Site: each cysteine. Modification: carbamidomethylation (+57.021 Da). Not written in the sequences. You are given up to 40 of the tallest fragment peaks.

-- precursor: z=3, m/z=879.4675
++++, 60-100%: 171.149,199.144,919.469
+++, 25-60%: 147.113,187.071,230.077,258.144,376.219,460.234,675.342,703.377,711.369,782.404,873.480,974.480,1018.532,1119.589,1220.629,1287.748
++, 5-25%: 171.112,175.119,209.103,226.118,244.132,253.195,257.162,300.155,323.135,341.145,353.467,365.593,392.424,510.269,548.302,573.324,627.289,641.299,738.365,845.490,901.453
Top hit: VVNDKFGIIEGLMTTVHAYTATQK [90%]
Modified residues: none | Chemical formula: C118H190N30O36S | Calculated monoisotopic mass: 2635.3680 Da | Precursor error: +4.8 ppm | Bonds covered: 12 of 23 | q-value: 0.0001 | Protein match: Glyceraldehyde-3-phosphate dehydrogenase (MMYC01_202119, G0Z838) | Measured neutral mass: 2635.381 Da | Order not shown by the fragments: N3-F6, G7-I8, I9-M13, T20-A21, T22-Q23
Explained peaks: 919.469 y8 | 171.149 a2 | 199.144 b2 | 782.404 y7 | 1220.629 y11 | 711.369 y6 | 258.144 y2-NH3 | 376.219 y3 | 1018.532 y9 | 873.480 b8 | 460.234 y8++ | 1119.589 y10 | 703.377 b6 | 187.071 int. EG | 147.113 y1 | 230.077 int. ND | 209.103 int. HA | 901.453 y8-H2O | 548.302 y5 | 300.155 int. IEG | 171.112 int. GI | 845.490 a8 | 257.162 y2-H2O

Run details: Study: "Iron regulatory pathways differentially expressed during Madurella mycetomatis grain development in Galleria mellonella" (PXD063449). Origin (species): Madurella mycetomatis. Madurella mycetomatis grain formation was studied in a Galleria mellonella larval infection model by transcriptomics. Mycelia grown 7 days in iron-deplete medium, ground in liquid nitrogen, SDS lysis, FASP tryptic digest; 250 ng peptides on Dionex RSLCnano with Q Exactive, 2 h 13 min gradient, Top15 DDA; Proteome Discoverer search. Recorded for this sample: strain: MM55; material: mycelia; treatment: iron limitation; time: 7 days; medium: iron-deplete yeast nitrogen base with glucose and glutamine, pH 6.5; extract: SDS lysate, FASP tryptic digest. Peptides were generated by digestion with trypsin. The peptide ions were fragmented by HCD; the mass spectrometer was Q Exactive.